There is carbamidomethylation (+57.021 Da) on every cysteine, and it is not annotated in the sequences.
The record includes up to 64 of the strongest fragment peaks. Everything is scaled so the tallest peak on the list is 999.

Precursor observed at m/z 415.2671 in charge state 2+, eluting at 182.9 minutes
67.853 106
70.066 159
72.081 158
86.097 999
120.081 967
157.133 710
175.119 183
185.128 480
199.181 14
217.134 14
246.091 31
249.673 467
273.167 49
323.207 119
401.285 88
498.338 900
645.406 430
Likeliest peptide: ALFPLLR (confidence 95%)
Mods: none; Chemical formula: C41H68N10O8; Monoisotopic mass: 828.5222 Da; Matched intensity: 94%; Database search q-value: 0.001; Protein's organism: Pseudomonas putida
Peaks accounted for:
  175.12 y1
  401.29 y3
  498.34 y4
  249.67 y4++
  645.41 y5
  323.21 y5++
  185.13 b2
  157.13 a2
  70.07 immonium P
  86.10 immonium L/I
  120.08 immonium F

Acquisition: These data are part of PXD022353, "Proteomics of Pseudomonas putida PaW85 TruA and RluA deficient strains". organism=Pseudomonas putida KT2440. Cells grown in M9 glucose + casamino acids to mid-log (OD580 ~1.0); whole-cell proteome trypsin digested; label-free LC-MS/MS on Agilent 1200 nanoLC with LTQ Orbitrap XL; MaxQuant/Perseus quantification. Conditions of this sample: strain: PaW85 (KT2440 isogenic); material: whole cells; genotype: rluA deletion; medium: M9 glucose + casamino acids; time: mid-log phase. Digested with trypsin. The instrument was LTQ Orbitrap XL.